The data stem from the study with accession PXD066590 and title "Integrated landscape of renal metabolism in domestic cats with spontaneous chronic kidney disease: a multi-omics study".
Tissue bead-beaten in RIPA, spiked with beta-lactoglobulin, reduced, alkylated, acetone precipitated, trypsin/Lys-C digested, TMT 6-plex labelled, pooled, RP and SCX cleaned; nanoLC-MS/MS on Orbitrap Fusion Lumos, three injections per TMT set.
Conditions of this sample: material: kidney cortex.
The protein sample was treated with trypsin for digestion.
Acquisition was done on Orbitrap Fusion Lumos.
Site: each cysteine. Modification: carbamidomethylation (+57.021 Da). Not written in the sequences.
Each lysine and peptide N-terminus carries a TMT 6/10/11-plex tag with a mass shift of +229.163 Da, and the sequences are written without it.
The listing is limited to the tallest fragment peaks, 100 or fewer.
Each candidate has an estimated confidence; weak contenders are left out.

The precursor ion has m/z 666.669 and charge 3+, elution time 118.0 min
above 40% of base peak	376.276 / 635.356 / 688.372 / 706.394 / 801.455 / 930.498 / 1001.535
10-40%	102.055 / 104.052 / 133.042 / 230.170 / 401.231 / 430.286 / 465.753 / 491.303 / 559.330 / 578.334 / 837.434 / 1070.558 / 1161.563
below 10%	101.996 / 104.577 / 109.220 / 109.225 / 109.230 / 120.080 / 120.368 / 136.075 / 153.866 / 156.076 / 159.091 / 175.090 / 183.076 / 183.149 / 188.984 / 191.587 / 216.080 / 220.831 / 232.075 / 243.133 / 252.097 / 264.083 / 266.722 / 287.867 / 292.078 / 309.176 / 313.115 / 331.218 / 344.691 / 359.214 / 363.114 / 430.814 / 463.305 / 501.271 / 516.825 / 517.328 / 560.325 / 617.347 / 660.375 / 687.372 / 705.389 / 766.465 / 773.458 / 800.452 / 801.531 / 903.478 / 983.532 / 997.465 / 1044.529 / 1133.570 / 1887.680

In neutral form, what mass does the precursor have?
1996.985 Da, obtained as 3 × (m/z − 1.00728).

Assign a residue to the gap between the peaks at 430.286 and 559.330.
Gap: 129.044 | Match: glutamate (E) | Residue mass: 129.043

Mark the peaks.
376.276  y1+
491.303  y2+
578.334  y3+
635.356  y4+
706.394  y5+
837.434  y6+
997.465  y7+
331.218  b1+
430.286  b2+
559.330  b3+
688.372  b4+
801.455  b5+
930.498  b6+
1001.535  b7+
1161.563  b8+
560.325  y3-H2O+
617.347  y4-H2O+
309.176  y4-H2O++
983.532  b7-H2O+
660.375  a4+
773.458  a5+
1133.570  a8+
232.075  AC internal
243.133  EI internal
264.083  CM-CO internal
292.078  CM internal
363.114  ACM internal
102.055  E immonium
104.052  M immonium
133.042  C(cam) immonium
230.170  intact tag

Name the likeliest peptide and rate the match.
1) TVEEIEACMAGSDK, secure